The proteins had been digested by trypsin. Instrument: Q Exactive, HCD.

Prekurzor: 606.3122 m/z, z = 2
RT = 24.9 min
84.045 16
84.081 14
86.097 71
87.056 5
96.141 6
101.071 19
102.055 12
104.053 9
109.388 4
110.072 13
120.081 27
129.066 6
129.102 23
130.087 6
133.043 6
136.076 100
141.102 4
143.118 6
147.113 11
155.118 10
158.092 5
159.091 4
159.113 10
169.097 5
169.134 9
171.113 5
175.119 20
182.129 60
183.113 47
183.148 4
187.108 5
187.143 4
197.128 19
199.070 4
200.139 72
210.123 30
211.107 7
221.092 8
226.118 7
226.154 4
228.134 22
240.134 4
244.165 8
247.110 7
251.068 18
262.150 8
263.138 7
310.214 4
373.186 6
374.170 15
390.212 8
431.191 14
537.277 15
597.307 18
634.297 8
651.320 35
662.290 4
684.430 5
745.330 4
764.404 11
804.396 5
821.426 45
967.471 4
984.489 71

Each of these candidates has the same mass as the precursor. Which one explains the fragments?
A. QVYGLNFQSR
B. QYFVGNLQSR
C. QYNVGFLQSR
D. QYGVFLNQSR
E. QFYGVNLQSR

Best fit: A

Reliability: 0.99
Assigned peaks: 175.119 [y1] | 262.150 [y2] | 390.212 [y3] | 537.277 [y4] | 651.320 [y5] | 764.404 [y6] | 821.426 [y7] | 984.489 [y8] | 228.134 [b2] | 158.092 [y1-NH3] | 634.297 [y5-NH3] | 967.471 [y8-NH3] | 210.123 [b2-H2O] | 211.107 [b2-NH3] | 373.186 [b3-H2O] | 374.170 [b3-NH3] | 431.191 [b4-NH3] | 804.396 [b7-H2O] | 101.071 [a1] | 200.139 [a2] | 597.307 [precursor-H2O^2] | 143.118 [int. GL-CO] | 171.113 [int. GL] | 221.092 [int. YG] | 263.138 [int. VY] | 84.045 [imm(Q-NH3)] | 86.097 [imm(L/I)] | 87.056 [imm(N)] | 120.081 [imm(F)] | 136.076 [imm(Y)]